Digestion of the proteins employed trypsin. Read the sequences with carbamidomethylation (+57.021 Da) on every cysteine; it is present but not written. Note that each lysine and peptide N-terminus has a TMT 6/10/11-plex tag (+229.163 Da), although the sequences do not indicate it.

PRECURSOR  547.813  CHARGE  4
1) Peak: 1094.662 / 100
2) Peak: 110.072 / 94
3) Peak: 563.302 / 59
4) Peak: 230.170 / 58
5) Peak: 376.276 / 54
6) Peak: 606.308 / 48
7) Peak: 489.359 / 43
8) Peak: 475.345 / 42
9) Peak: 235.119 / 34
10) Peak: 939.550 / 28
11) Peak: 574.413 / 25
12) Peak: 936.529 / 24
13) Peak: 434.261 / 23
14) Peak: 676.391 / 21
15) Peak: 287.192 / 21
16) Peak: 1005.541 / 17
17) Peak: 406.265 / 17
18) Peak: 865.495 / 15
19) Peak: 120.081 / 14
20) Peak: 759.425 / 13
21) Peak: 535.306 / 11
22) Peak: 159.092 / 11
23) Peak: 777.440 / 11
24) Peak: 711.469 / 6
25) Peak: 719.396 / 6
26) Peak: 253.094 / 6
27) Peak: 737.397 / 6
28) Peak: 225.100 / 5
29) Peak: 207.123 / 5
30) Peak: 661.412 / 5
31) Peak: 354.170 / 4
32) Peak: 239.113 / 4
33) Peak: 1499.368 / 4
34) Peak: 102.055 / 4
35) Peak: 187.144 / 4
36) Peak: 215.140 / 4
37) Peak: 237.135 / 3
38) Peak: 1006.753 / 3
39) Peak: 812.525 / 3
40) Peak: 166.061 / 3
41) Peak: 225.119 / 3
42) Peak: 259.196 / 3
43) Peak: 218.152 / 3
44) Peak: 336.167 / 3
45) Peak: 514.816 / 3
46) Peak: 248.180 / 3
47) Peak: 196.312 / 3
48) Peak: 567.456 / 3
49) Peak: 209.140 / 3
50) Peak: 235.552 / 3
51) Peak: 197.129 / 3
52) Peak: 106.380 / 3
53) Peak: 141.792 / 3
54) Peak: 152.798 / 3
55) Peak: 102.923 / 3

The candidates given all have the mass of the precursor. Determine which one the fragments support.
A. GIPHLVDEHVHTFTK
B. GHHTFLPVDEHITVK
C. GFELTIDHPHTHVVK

C, which is GFELTIDHPHTHVVK. b and y ions matched: 2 for A, 3 for B and 11 for C.

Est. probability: 0.99
Identified fragments: 376.276 y1, 475.345 y2, 574.413 y3, 711.469 y4, 812.525 y5, 287.192 b1, 434.261 b2, 563.302 b3, 676.391 b4, 777.440 b5, 1005.541 b7, 514.816 y7-H2O++, 759.425 b5-H2O, 259.196 a1, 406.265 a2, 535.306 a3, 187.144 int LT-CO, 197.129 int LT-H2O, 207.123 int HP-CO, 209.140 int HV-CO, 215.140 int LT, 225.100 int DH-CO, 235.119 int HP, 237.135 int HV, 239.113 int HT, 253.094 int DH, 336.167 int PHT, 102.055 Imm-E, 110.072 Imm-H, 120.081 Imm-F, 230.170 intact tag